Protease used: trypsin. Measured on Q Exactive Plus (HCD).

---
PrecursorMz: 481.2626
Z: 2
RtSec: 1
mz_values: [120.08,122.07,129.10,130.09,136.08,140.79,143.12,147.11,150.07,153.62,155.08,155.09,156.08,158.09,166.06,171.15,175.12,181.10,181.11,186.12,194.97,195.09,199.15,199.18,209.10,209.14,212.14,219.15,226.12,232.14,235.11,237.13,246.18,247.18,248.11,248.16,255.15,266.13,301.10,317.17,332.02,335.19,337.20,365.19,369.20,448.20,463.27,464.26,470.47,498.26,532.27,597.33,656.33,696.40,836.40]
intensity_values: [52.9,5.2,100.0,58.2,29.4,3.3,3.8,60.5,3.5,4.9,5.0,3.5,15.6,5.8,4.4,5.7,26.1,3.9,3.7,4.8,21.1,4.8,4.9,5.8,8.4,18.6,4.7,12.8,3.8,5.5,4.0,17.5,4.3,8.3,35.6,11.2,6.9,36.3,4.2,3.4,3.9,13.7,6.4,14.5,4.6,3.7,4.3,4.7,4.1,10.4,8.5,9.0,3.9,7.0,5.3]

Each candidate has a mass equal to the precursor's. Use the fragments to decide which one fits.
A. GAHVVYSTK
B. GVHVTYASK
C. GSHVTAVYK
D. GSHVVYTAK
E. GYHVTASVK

Answer: A
Series b and y, matched ions: 9 for A, 1 for B, 1 for C, 1 for D and 2 for E.

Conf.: strong, 90%
Peaks accounted for:
| m/z | ion |
|---|---|
| 129.10 | y1-18 |
| 130.09 | y1-17 |
| 136.08 | Y immonium |
| 147.11 | y1 |
| 248.11 | b3-18 |
| 248.16 | y2 |
| 266.13 | b3 |
| 335.19 | y3 |
| 337.20 | a4 |
| 365.19 | b4 |
| 464.26 | b5 |
| 498.26 | y4 |
| 597.33 | y5 |
| 696.40 | y6 |